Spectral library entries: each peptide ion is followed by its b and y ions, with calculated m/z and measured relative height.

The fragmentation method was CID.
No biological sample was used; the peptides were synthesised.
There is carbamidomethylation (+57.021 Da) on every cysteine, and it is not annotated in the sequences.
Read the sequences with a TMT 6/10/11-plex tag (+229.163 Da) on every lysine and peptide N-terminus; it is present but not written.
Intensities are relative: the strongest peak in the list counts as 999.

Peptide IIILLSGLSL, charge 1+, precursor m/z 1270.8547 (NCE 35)
- 456.338(120) b2
- 569.422(230) b3
- 682.506(410) b4
- 795.591(509) b5
- 882.623(390) b6
- 939.644(390) b7
- 1052.728(999) b8
- 1139.760(689) b9

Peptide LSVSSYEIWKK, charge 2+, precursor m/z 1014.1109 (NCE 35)
- 343.254(240) b1
- 376.276(270) y1
- 430.286(380) b2
- 529.355(290) b3
- 581.373(50) y5^2
- 616.387(260) b4
- 662.905(40) y6^2
- 703.419(220) b5
- 706.421(110) y7^2
- 733.534(709) y2
- 749.937(160) y8^2
- 799.471(80) y9^2
- 826.477(569) b10^2
- 842.987(360) y10^2
- 866.482(210) b6
- 919.613(979) y3
- 995.525(999) b7
- 1032.697(609) y4
- 1108.609(669) b8
- 1161.740(420) y5
- 1294.688(300) b9
- 1324.803(360) y6
- 1411.835(410) y7
- 1498.867(929) y8
- 1597.935(210) y9
- 1651.946(390) b10
- 1684.967(589) y10

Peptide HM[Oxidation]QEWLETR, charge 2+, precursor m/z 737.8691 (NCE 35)
- 259.650(70) y4^2
- 276.167(999) y2
- 352.690(10) y5^2
- 367.229(320) b1
- 386.186(60) b4^2
- 405.209(70) y3
- 479.226(130) b5^2
- 514.265(90) b2
- 518.293(100) y4
- 535.768(120) b6^2
- 554.758(10) y8^2
- 642.323(170) b3
- 650.813(100) b8^2
- 704.373(829) y5
- 771.366(460) b4
- 833.415(100) y6
- 957.445(190) b5
- 961.474(210) y7
- 1070.529(190) b6
- 1108.509(280) y8
- 1199.572(979) b7
- 1300.619(110) b8

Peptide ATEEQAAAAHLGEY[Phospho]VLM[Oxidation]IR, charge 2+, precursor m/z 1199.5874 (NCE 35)
- 402.255(60) b2
- 435.238(40) y3
- 531.298(200) b3
- 548.323(60) y4
- 595.288(20) y9^2
- 605.307(30) b10^2
- 647.391(50) y5
- 660.340(310) b4
- 661.849(70) b11^2
- 663.817(10) y10^2
- 690.359(20) b12^2
- 699.336(20) y11^2
- 734.855(30) y12^2
- 754.881(30) b13^2
- 770.373(60) y13^2
- 788.399(430) b5
- 805.892(40) y14^2
- 859.436(529) b6
- 869.921(30) y15^2
- 876.396(60) b14^2
- 890.421(130) y6
- 925.930(90) b15^2
- 930.473(679) b7
- 934.442(20) y16^2
- 982.472(80) b16^2
- 998.964(40) y17^2
- 1001.510(869) b8
- 1019.463(80) y7
- 1049.487(100) y18^2
- 1055.990(130) b17^2
- 1072.547(999) b9
- 1076.485(539) y8
- 1112.532(90) b18^2
- 1189.569(80) y9
- 1209.606(390) b10
- 1322.690(519) b11
- 1326.628(420) y10
- 1379.712(170) b12
- 1397.665(330) y11
- 1468.702(270) y12
- 1508.754(220) b13
- 1539.739(180) y13
- 1610.776(150) y14
- 1738.835(10) y15
- 1751.784(50) b14
- 1850.852(90) b15
- 1867.877(50) y16
- 1963.936(90) b16
- 1996.920(10) y17

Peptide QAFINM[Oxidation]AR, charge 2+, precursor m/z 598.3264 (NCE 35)
- 175.119(170) y1
- 246.156(130) y2
- 310.663(10) y5^2
- 358.229(999) b1
- 393.191(40) y3
- 419.716(20) y7^2
- 429.266(579) b2
- 507.234(120) y4
- 576.334(829) b3
- 620.318(210) y5
- 689.418(779) b4
- 767.387(370) y6
- 803.461(549) b5
- 838.424(879) y7
- 950.497(240) b6
- 1021.534(460) b7

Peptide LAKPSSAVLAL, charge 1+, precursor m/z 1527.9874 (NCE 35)
- 757.445(30) y8
- 771.549(949) b3
- 868.602(20) b4
- 955.634(80) b5
- 1042.666(140) b6
- 1113.703(470) b7
- 1114.703(170) y9
- 1185.740(190) y10
- 1212.772(799) b8
- 1325.856(939) b9
- 1396.893(999) b10

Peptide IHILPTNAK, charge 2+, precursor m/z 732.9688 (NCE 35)
- 343.254(180) b1
- 376.276(90) y1
- 436.774(20) y6^2
- 447.313(40) y2
- 480.313(310) b2
- 545.335(30) b8^2
- 561.356(110) y3
- 593.397(480) b3
- 662.403(50) y4
- 706.481(579) b4
- 759.456(999) y5
- 872.540(569) y6
- 904.582(10) b6
- 985.624(200) y7
- 1018.625(20) b7
- 1089.662(40) b8
- 1122.683(310) y8

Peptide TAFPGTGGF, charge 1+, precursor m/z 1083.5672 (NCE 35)
- 331.218(70) b1
- 402.255(300) b2
- 535.251(420) y6
- 549.323(999) b3
- 646.376(30) b4
- 682.320(160) y7
- 703.398(90) b5
- 753.357(10) y8
- 804.445(220) b6
- 861.467(170) b7
- 918.488(190) b8